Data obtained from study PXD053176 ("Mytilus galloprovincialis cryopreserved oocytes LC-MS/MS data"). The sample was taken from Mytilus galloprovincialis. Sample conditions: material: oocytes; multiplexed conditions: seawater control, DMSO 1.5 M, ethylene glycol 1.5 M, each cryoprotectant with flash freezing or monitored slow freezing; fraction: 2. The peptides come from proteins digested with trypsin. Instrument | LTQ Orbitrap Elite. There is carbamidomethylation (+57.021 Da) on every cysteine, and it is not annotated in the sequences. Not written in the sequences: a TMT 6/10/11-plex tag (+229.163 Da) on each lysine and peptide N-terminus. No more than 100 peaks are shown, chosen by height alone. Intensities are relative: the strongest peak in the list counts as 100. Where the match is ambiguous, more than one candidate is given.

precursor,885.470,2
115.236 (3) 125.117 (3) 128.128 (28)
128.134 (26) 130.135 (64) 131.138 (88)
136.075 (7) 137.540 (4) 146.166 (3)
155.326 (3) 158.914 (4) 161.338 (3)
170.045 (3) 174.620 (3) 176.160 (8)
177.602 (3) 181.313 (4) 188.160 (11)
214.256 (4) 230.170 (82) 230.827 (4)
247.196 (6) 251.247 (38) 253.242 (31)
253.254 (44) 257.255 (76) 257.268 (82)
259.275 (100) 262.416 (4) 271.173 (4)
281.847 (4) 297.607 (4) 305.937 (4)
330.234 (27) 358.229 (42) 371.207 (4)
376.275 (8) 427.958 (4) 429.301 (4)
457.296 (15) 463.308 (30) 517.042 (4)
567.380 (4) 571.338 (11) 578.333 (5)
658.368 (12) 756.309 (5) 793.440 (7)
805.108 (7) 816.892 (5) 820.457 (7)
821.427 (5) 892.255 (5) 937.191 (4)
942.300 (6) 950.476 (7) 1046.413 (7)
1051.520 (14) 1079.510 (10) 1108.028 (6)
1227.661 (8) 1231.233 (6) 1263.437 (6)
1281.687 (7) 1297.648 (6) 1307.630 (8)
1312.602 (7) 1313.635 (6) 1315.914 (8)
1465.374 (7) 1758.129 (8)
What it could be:
1. QVNSYEEIDSK: very high, 99%
Mods: only the fixed ones
Molecular formula: C71[13C]8H126N16[15N]2O27
Theoretical neutral mass: 1768.9249 Da
Share of listed intensity explained: 47%
Cleavages seen: 10 of 10
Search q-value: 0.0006
Observed mass: 1768.925 Da
Residues whose order the peaks leave open: none
Annotation: 128.128 (tag reporter), 128.134 (tag reporter), 130.135 (tag reporter), 131.138 (tag reporter), 136.075 (Y immonium), 230.170 (cleaved tag), 330.234 (a1+), 358.229 (b1+), 376.275 (y1+), 429.301 (a2+), 457.296 (b2+), 463.308 (y2+), 571.338 (b3+), 578.333 (y3+), 658.368 (b4+), 793.440 (a5+), 820.457 (y5+), 821.427 (b5+), 950.476 (b6+), 1051.520 (a7+), 1079.510 (b7+), 1307.630 (b9+), 1313.635 (y9+)